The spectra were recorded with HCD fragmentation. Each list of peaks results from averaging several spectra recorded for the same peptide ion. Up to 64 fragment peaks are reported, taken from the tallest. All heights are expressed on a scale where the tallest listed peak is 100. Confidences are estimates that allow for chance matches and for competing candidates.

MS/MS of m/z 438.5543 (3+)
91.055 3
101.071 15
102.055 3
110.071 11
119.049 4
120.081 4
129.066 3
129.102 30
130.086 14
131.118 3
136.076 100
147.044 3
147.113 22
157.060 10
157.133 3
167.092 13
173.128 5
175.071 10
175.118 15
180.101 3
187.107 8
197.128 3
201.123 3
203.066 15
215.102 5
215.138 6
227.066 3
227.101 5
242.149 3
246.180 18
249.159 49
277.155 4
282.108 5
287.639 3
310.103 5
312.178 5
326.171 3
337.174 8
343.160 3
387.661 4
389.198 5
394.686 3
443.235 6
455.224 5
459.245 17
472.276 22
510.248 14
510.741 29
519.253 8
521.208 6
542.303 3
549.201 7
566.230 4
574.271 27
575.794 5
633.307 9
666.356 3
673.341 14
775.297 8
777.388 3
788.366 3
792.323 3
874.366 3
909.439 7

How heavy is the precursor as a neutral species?
In daltons, 1312.641, from (m/z − 1.00728) × 3.

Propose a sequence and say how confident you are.
YIQDQH(+57.02)PEVK (prob. 0.98)

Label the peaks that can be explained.
147.113  y1 +K
246.180  y2 +V
472.276  y4 +PE
666.356  y5 +H(+57.02)
909.439  y7 +DQ
455.224  y7++
519.253  y8++ +Q
575.794  y9++ +I
277.155  b2 +YI
129.102  y1-H2O
130.086  y1-NH3
777.388  y6-NH3
389.198  y6-NH3++
510.248  y8-H2O++
510.741  y8-NH3++
249.159  a2
227.101  PE internal
242.149  IQ internal
326.171  PEV internal
566.230  QDQH(+57.02) internal
101.071  immonium Q
102.055  immonium E
110.071  immonium H
136.076  immonium Y

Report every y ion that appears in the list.
y1, y2, y4, y5, y7, y8 and y9.

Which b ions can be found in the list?
b2.